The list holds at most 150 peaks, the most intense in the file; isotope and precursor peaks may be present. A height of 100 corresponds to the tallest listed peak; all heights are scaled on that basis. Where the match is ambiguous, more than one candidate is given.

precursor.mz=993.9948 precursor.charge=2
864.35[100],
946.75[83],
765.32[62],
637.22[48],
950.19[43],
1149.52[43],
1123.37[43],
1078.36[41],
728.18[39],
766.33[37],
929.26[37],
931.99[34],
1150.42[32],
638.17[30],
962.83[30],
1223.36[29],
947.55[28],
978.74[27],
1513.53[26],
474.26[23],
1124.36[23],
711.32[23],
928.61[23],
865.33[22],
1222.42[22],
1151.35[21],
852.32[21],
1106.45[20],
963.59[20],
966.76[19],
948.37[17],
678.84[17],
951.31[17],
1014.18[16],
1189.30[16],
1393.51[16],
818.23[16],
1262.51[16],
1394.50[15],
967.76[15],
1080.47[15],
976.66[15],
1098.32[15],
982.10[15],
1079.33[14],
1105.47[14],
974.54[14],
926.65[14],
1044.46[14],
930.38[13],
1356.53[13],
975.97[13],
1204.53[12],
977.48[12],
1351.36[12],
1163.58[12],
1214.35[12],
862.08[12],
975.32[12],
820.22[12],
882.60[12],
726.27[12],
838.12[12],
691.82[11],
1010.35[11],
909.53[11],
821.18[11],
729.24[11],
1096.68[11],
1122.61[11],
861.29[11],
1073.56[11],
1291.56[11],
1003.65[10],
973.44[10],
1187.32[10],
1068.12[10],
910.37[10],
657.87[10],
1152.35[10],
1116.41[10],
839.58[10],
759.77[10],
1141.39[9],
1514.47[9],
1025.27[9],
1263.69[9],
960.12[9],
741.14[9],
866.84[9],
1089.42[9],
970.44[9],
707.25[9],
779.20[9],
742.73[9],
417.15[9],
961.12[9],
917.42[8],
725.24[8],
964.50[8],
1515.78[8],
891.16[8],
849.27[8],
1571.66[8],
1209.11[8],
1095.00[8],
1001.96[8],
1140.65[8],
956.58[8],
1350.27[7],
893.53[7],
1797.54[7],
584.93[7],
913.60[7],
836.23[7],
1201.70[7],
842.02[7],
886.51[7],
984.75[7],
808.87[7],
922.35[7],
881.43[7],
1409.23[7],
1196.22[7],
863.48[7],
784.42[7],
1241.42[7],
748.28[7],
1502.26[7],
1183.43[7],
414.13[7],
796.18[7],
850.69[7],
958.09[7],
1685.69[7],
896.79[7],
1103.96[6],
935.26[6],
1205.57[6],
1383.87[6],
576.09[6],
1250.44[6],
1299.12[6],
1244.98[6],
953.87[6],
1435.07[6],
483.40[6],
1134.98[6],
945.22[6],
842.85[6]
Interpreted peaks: y3 (417.15) | y4 (474.26) | y5 (637.22) | y6 (765.32) | y7 (864.35) | y9 (1078.36) | y10 (1149.52) | y11 (1262.51) | y12 (1393.51) | b6 (725.24) | b7 (838.12) | b8 (909.53) | b10 (1123.37) | b11 (1222.42) | b13 (1513.53) | y6-NH3 (748.28) | b5-H2O (576.09) | b6-H2O (707.25) | b7-H2O (820.22) | b10-H2O (1105.47) | b11-H2O (1204.53) | a8 (881.43) | y6 iso1 (766.33) | y7 iso1 (865.33) | y9 iso1 (1079.33) | b10 iso1 (1124.36) | y10 iso1 (1150.42) | b11-H2O iso1 (1205.57) | y11 iso1 (1263.69) | y12 iso1 (1394.50) | b13 iso1 (1514.47)
Proposed sequence: IYTSEMIADVVQYGLER
How sure: 0.99
Mods: none | Bond coverage: 9 of 16 | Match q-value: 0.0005 | From protein: Beta-hexosaminidase (PMACD_LOCUS6665, A0A821RTV1) | Protein positions: 278-294 | Precursor neutral mass: 1985.975 Da | Residues whose order the peaks leave open: I1-E5, D9-V10, L15-R17

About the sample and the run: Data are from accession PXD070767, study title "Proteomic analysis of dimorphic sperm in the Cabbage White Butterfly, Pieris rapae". The analysed material came from Pieris rapae rapae. The study characterizes the sperm proteome of the Cabbage White butterfly, comparing fertilizing eupyrene sperm with anucleate apyrene sperm. Sperm morphs were separated by panning from wild-caught adult males, pooled three males per biological replicate (six per morph), and analyzed label-free with technical replicates. Sample conditions: health: wild-caught adult male. The peptides result from digestion with trypsin. Acquisition: CID on Orbitrap Fusion Lumos. Fragment masses are of low resolution, good to about 0.5 m/z.